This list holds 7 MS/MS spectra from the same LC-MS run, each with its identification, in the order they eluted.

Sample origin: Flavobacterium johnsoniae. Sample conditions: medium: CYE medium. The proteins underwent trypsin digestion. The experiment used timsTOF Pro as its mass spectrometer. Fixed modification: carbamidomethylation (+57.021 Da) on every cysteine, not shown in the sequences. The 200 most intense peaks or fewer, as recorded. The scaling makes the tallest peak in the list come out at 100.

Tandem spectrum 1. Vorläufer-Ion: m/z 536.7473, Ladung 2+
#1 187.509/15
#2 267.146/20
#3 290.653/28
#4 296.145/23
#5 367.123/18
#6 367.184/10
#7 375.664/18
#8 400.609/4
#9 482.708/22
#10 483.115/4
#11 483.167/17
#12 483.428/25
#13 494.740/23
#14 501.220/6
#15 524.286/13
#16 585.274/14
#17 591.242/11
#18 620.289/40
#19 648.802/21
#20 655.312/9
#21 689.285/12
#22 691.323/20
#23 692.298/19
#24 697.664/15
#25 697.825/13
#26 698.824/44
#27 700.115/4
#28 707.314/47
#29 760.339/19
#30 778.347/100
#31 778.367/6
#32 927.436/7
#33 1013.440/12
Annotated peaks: 778.347: y7+ | 707.314: y6+ | 620.289: y5+ | 267.146: a2+ | 760.339: y7-H2O+ | 692.298: b6-H2O+
Top candidate: FFASQEGMR (90%)
Formula: C47H69N13O14S
Calculated monoisotopic mass: 1071.4808 Da
Explained intensity: 37%
Bonds covered: 3 of 8
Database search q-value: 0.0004
Order not fixed by the main ion series: Q5-R9

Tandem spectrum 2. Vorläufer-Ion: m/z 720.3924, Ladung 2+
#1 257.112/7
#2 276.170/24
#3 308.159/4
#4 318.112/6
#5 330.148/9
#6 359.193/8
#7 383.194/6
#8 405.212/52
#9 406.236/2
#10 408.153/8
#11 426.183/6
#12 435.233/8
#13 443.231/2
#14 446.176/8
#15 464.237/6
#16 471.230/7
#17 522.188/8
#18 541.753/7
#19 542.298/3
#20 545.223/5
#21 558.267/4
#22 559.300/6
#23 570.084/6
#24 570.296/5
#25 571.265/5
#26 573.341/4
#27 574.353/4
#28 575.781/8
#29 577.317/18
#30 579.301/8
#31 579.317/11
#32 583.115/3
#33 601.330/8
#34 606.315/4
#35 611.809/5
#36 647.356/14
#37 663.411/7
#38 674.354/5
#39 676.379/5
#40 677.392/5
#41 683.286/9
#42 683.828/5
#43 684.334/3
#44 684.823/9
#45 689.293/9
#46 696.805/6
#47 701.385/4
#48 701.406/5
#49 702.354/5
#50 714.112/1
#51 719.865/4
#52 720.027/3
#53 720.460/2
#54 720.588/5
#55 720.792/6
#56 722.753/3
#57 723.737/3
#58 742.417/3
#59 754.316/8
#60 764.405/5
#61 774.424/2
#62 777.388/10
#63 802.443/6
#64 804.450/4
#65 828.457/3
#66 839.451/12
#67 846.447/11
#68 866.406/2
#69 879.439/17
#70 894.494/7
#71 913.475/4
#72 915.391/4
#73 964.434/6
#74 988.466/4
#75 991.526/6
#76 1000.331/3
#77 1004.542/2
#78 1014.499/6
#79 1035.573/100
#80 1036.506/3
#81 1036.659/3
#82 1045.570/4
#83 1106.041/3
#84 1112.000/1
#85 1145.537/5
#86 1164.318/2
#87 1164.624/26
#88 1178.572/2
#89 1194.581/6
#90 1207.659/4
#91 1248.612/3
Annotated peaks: 1035.573: y9+ | 405.212: b3+ | 1164.624: y10+ | 276.170: b2+ | 577.317: y5+ | 839.451: y7+ | 846.447: b7-NH3+ | 601.330: b5+ | 464.237: y4+ | 559.300: y5-H2O+ | 676.379: y6+ | 764.405: b6+ | 573.341: a5+ | 701.385: int PVYVLE
Top candidate: FKEPVYVLETSK (99%)
Formula: C68H106N14O20
Calculated monoisotopic mass: 1438.7708 Da
Explained intensity: 41%
Bonds covered: 6 of 11
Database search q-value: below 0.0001
Order not fixed by the main ion series: F1-K2, P4-V5, E9-K12

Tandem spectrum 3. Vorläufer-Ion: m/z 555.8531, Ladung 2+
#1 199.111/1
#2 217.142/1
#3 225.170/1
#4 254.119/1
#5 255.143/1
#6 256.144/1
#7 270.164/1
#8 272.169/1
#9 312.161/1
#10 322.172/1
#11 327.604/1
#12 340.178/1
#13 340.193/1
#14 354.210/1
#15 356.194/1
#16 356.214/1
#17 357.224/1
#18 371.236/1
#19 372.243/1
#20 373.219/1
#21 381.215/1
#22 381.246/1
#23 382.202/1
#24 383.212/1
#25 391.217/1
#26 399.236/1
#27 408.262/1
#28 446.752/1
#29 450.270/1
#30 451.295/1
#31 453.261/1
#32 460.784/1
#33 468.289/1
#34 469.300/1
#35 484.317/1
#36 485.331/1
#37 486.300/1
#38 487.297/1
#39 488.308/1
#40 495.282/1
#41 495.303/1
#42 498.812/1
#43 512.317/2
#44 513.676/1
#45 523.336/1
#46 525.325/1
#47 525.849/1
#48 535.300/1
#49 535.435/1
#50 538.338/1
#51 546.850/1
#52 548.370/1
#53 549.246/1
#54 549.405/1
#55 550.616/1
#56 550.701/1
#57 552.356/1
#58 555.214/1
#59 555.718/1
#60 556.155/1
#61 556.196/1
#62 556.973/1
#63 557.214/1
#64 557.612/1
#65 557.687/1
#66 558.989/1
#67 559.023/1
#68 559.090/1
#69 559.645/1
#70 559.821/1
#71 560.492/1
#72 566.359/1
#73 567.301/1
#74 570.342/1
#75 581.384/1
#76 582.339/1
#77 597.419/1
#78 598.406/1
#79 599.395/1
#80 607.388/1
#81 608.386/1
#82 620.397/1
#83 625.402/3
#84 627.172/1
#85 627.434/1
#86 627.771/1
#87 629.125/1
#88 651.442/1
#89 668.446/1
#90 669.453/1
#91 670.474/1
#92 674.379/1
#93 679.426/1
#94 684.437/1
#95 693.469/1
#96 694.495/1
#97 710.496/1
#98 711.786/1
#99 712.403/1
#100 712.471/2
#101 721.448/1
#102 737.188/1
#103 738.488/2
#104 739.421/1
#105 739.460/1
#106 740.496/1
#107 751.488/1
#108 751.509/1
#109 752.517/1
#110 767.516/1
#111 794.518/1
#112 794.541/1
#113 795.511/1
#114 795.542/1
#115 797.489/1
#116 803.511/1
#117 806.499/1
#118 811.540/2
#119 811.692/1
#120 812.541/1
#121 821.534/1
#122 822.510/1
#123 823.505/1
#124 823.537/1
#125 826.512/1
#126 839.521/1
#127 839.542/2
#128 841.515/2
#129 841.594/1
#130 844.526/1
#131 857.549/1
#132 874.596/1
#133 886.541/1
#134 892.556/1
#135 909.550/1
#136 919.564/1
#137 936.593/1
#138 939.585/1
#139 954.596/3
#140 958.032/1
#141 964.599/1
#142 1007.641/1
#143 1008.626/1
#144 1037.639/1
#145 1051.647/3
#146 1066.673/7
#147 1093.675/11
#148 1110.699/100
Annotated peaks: 1110.699: precursor+ | 954.596: y8+ | 625.402: b5+ | 811.540: a7+ | 738.488: b6+ | 512.317: b4+ | 841.515: y7+ | 839.542: b7+ | 712.471: y6+ | 710.496: a6+ | 399.236: b3+ | 255.143: y2-NH3+ | 599.395: y5+ | 546.850: precursor-H2O++ | 936.593: b8+ | 823.505: y7-H2O+ | 356.194: y3-NH3+ | 822.510: b7-NH3+ | 607.388: b5-H2O+ | 821.534: b7-H2O+ | 486.300: y4+ | 272.169: y2+ | 382.202: b3-NH3+ | 371.236: a3+ | 468.289: y4-H2O+ | 581.384: y5-H2O+ | 919.564: b8-NH3+ | 812.541: a7+ isotope | 373.219: y3+
Top candidate: RIEIILTPR (90%)
Formula: C50H91N15O13
Calculated monoisotopic mass: 1109.6921 Da
Explained intensity: 74%
Bonds covered: 8 of 8
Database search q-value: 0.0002
Order not fixed by the main ion series: none

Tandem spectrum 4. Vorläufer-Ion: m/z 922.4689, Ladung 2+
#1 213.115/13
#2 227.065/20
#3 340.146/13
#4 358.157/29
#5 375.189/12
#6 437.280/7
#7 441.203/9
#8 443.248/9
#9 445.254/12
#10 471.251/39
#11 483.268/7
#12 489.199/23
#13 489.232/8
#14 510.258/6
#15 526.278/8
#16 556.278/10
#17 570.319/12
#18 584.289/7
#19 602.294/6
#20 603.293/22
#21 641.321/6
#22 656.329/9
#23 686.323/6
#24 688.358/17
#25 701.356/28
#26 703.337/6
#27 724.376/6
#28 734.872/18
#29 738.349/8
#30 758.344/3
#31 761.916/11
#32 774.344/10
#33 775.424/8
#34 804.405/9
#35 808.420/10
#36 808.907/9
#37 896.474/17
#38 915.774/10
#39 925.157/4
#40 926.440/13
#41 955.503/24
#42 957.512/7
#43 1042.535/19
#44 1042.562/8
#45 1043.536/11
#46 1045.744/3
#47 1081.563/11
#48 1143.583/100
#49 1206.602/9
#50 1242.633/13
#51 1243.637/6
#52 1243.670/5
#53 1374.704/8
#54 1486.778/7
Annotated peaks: 1143.583: y10+ | 471.251: b4+ | 358.157: b3+ | 701.356: b6+ | 955.503: y8+ | 489.199: int DELM | 1042.535: y9+ | 1081.563: b10-H2O+ | 1043.536: y9+ isotope | 808.420: y14++ | 483.268: y4+ | 1486.778: y13+ | 602.294: b5+
Top candidate: IDELMVTSPIFDHQAK (99%)
Formula: C82H130N20O26S
Calculated monoisotopic mass: 1842.9186 Da
Explained intensity: 44%
Bonds covered: 8 of 15
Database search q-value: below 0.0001
Order not fixed by the main ion series: I1-D2, P9-D12, H13-K16

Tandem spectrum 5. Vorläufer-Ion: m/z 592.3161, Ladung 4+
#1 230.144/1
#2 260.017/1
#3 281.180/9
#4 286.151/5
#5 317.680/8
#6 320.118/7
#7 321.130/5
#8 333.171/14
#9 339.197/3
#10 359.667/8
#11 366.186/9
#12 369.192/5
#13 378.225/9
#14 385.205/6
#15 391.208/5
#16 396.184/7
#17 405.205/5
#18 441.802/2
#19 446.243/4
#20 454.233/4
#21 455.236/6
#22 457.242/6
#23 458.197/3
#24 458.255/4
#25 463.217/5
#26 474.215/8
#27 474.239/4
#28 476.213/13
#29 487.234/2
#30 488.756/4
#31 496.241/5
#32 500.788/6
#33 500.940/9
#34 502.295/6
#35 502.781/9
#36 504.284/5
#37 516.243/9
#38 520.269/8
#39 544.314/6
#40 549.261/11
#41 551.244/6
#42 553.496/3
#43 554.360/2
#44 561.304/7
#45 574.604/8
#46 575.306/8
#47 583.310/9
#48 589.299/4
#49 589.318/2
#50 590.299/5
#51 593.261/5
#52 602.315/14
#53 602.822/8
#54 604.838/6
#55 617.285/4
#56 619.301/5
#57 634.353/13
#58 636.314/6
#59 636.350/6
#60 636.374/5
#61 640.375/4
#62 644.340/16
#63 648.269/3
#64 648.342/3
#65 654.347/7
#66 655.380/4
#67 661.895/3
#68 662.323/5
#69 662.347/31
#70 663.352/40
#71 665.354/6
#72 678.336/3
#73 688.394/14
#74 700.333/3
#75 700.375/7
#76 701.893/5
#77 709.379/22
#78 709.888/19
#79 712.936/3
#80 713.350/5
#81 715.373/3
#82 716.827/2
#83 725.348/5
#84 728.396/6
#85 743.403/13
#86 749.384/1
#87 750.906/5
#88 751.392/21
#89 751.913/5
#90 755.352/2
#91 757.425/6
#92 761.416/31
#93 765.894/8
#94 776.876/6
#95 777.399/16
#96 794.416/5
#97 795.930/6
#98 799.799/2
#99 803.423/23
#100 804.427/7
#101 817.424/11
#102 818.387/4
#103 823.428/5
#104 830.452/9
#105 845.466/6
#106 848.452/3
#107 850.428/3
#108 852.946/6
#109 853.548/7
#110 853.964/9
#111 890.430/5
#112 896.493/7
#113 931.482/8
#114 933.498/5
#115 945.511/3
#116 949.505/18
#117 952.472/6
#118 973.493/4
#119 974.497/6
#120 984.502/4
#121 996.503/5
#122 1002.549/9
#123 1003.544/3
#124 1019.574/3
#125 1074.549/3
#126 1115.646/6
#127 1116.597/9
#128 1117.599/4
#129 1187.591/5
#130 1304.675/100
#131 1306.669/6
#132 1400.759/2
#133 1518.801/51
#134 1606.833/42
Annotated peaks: 1304.675: y12+ | 1518.801: y14+ | 662.347: b6+ | 761.416: b7+ | 803.423: y15++ | 709.379: y13++ | 751.392: y14-NH3++ | 949.505: b9+ | 644.340: b6-H2O+ | 602.315: y11++ | 333.171: y3+ | 688.394: y6+ | 634.353: a6+ | 743.403: b7-H2O+ | 817.424: y7+ | 549.261: b5+ | 830.452: b8-H2O+ | 1002.549: y9+ | 1116.597: y10+ | 575.306: y5+ | 931.482: b9-H2O+ | 602.822: y11++ isotope | 896.493: b17++ | 700.375: y13-H2O++ | 852.946: y16++ | 794.416: y15-H2O++ | 750.906: y14-H2O++ | 1117.599: y10+ isotope | 474.239: b4-H2O+ | 945.511: y8+ | 848.452: b8+
Top candidate: TKFDGIVSTITSNGKEIIEEGK (99%)
Formula: C103H172N26O37
Calculated monoisotopic mass: 2365.2377 Da
Explained intensity: 44%
Bonds covered: 14 of 21
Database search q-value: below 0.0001
Order not fixed by the main ion series: T1-G5, I18-E19, E20-K22

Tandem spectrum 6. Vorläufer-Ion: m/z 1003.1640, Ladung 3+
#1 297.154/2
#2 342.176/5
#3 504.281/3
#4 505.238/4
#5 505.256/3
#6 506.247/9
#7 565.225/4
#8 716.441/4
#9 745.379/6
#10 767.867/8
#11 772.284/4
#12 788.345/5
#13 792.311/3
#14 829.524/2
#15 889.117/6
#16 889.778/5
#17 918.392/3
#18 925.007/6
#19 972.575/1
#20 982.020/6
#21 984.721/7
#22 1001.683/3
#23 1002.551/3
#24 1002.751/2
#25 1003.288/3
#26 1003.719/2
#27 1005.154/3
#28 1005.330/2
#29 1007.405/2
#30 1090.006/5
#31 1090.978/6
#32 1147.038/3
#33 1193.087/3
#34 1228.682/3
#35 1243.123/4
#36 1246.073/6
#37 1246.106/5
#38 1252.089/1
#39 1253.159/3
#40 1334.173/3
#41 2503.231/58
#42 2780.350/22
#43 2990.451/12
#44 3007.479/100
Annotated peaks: 2503.231: y23+ | 2780.350: y25+ | 342.176: b3+ | 505.238: b4+ | 716.441: y7+ | 1243.123: y23-H2O++ | 918.392: b8+ | 504.281: int VKEF | 1228.682: y12+ | 829.524: y8+
Top candidate: NINYPNDSEDNVKEFADNVITIGAINK (90%)
Formula: C130H203N35O47
Calculated monoisotopic mass: 3006.4571 Da
Explained intensity: 31%
Bonds covered: 7 of 26
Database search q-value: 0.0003
Order not fixed by the main ion series: N1-I2, P5-S8, E9-F15, A16-V19, T21-K27

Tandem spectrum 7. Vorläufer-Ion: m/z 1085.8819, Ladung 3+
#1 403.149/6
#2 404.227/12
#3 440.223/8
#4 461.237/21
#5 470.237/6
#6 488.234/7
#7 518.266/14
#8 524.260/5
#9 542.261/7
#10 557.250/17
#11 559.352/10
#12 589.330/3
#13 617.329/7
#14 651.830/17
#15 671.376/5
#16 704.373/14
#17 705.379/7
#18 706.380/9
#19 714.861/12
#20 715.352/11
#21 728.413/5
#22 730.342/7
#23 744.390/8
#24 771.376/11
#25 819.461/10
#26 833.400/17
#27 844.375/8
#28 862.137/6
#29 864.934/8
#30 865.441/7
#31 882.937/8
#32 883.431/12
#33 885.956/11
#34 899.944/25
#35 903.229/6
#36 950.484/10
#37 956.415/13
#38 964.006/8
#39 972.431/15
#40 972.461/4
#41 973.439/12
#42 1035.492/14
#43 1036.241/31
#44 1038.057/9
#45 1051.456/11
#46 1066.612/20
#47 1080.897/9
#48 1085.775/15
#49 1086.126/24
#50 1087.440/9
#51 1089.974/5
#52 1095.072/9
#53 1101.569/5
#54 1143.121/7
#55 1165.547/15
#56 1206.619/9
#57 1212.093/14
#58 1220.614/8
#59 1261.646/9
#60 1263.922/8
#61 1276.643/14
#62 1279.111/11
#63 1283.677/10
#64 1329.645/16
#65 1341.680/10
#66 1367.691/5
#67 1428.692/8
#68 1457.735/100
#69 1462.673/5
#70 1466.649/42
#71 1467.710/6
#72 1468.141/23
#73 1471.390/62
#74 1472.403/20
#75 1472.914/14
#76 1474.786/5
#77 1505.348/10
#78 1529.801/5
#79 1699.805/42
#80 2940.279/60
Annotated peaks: 1457.735: y15+ | 1699.805: b17+ | 461.237: int FVVD | 1329.645: b13+ | 972.431: b10+ | 1165.547: b12-NH3+ | 704.373: y8+ | 973.439: b10+ isotope | 404.227: y4+ | 1206.619: y24++ | 844.375: b9+ | 864.934: y18++ | 964.006: y20++ | 1428.692: b14+ | 705.379: y8+ isotope | 730.342: b8+ | 488.234: b5+ | 865.441: y18++ isotope | 671.376: int PLFVVD
Top candidate: GETSIAGNNQPLFVVDGVPVDNSQLGSVGGATR (90%)
Formula: C138H223N41O50
Calculated monoisotopic mass: 3254.6167 Da
Explained intensity: 29%
Bonds covered: 11 of 32
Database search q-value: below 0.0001
Order not fixed by the main ion series: G1-I5, A6-N8, P11-F13, D16-G17, P19-L25, G26-G29, G30-R33